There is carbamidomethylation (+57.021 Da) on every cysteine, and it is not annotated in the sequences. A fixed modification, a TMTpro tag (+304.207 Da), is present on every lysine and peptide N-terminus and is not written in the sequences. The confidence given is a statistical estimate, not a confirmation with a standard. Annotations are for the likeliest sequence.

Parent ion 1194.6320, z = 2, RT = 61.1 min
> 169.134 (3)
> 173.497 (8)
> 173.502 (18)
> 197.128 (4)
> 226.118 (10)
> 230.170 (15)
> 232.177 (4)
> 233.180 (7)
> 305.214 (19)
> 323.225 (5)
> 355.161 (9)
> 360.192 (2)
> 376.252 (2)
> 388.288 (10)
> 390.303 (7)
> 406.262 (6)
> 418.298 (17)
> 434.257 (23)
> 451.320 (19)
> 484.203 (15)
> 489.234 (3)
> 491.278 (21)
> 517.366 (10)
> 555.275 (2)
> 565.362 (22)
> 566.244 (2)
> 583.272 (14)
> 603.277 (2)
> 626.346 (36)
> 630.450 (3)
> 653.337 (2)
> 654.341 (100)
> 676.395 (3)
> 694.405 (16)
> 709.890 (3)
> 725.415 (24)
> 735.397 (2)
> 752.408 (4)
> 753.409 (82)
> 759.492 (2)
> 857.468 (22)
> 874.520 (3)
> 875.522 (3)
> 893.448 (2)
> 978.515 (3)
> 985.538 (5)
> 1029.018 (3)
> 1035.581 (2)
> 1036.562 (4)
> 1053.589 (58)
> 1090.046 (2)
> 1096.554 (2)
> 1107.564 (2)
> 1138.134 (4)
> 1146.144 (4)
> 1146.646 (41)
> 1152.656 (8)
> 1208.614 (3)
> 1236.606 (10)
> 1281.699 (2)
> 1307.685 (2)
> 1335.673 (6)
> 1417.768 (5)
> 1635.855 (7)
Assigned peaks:
654.34 → b3
753.41 → b4
1053.59 → y6
626.35 → a3
725.42 → a4
434.26 → b1
565.36 → y2
857.47 → y4
491.28 → b2
305.21 → cleaved tag
451.32 → y1
694.41 → y3
484.20 → internal PQEE
583.27 → internal PQEEV
1236.61 → b8
226.12 → internal PQ
355.16 → internal PQE
1152.66 → y7
1635.86 → y11
1335.67 → b9
406.26 → a1
197.13 → internal VP
1036.56 → y6-NH3
489.23 → internal PVYE
169.13 → internal VP-CO
676.40 → y3-H2O
1208.61 → a8
978.52 → b6
603.28 → internal PVYEN
735.40 → b4-H2O
360.19 → internal YVP
1035.58 → y6-H2O
1281.70 → y8
1307.69 → a9
1107.56 → b7
Rank 1: EGYVPQEEVPVYENK 99%
Modified residues: only the fixed ones
Formula: C96[13C]14H168N20[15N]4O34
Calculated monoisotopic mass: 2387.2506 Da
Bond coverage: 12 of 14
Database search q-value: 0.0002
From protein: PYM homolog 1, exon junction complex associated factor (Pym1, A0ABK0LHF8)
Protein positions: 114-128
Organism: Rattus norvegicus

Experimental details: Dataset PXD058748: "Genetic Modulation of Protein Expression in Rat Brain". The sample is from Rattus norvegicus. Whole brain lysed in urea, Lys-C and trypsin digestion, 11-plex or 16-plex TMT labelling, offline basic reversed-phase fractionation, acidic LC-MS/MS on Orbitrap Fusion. Digestion of the proteins employed trypsin. Mass spectrometer Orbitrap Fusion, fragmentation HCD.